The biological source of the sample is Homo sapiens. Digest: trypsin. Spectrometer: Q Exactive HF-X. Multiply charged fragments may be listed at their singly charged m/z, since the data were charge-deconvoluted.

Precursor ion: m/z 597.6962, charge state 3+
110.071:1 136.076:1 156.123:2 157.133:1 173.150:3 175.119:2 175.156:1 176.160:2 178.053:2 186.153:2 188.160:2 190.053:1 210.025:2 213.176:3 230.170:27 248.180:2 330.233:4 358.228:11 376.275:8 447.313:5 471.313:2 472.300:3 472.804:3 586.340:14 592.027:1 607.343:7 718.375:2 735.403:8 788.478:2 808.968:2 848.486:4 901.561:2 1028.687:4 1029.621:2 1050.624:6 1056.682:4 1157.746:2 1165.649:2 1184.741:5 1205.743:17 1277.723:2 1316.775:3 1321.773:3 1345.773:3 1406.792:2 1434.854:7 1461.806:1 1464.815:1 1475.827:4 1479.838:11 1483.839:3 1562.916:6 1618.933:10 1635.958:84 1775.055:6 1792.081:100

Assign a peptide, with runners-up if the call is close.
(+229.16)-QIDK(+229.16)IQC(+57.02)AK(+229.16) (confidence 0.99)

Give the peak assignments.
230.170	tag ion
330.233	a1
358.228	b1
376.275	y1
447.313	y2
471.313	b2
472.300	b4²⁺
472.804	b4²⁺+i
586.340	b3
607.343	y3
718.375	y4-NH3
735.403	y4
848.486	y5
1028.687	a5
1056.682	b5
1184.741	b6
1205.743	y6

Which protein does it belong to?
Cohesin subunit SA-1 (STAG1, Q8WVM7), residues 913 to 921; number of other genes with the same peptide: 1.

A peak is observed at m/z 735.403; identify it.
mz=735.403; ion=y4; description=the last 4 residues (QCAK), charge 1+